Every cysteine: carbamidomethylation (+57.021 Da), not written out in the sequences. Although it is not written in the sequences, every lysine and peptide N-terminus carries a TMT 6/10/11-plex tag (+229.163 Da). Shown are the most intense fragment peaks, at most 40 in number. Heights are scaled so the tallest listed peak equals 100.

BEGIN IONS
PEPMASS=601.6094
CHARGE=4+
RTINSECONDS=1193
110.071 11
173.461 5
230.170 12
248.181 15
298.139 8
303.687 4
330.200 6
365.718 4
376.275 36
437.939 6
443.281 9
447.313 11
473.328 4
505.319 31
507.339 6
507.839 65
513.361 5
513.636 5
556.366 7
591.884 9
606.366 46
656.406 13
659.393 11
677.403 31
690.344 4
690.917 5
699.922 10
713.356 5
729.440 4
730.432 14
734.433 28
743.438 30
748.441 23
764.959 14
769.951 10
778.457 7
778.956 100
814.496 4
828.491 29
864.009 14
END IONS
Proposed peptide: ALVSGKPAESSAVAATEK, probability 99%
PTMs: only the fixed ones; Cleavages seen: 13 of 17; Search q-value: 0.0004; Protein: NADH dehydrogenase [ubiquinone] 1 alpha subcomplex subunit 7 (NDUFA7, O95182); Residues: 75-92
Matched peaks: 376.28 [y1]; 505.32 [y2]; 606.37 [y3]; 303.69 [y3(2+)]; 677.40 [y4]; 748.44 [y5]; 513.36 [b3]; 507.84 [b6(2+)]; 556.37 [b7(2+)]; 591.88 [b8(2+)]; 656.41 [b9(2+)]; 699.92 [b10(2+)]; 743.44 [b11(2+)]; 778.96 [b12(2+)]; 828.49 [b13(2+)]; 864.01 [b14(2+)]; 659.39 [y4-H2O]; 330.20 [y4-H2O(2+)]; 730.43 [y5-H2O]; 365.72 [y5-H2O(2+)]; 690.92 [b10-H2O(2+)]; 734.43 [b11-H2O(2+)]; 769.95 [b12-H2O(2+)]; 298.14 [internal-PAE]; 230.17 [cleaved tag]

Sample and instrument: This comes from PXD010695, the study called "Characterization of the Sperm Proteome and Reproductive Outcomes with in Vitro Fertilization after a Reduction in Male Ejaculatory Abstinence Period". Sample: Homo sapiens. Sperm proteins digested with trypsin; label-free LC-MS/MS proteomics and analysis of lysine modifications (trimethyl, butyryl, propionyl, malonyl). Sample conditions: material: sperm from semen; clinical group: normal. Proteins were cut into peptides with trypsin. Recorded with HCD fragmentation (instrument: Orbitrap Fusion).